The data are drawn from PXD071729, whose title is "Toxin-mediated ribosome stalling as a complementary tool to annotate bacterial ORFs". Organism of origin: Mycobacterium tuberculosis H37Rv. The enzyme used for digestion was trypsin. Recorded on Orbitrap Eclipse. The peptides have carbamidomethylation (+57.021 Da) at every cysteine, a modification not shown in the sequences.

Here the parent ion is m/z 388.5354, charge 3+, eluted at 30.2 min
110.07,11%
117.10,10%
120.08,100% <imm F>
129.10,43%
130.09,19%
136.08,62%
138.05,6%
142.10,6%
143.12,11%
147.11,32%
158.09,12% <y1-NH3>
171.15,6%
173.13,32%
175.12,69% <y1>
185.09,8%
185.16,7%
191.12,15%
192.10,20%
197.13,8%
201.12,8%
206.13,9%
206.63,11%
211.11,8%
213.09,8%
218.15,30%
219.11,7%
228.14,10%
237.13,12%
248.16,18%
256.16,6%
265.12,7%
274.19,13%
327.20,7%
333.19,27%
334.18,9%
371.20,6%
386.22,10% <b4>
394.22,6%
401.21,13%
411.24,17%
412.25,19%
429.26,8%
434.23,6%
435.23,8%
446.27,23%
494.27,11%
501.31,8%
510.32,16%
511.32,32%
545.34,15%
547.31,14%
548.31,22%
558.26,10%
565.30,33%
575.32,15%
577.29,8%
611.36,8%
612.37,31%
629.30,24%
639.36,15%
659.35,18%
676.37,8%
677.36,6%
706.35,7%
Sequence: RTAGAQFDAAR (60%)
Neutral mass: 1162.584 Da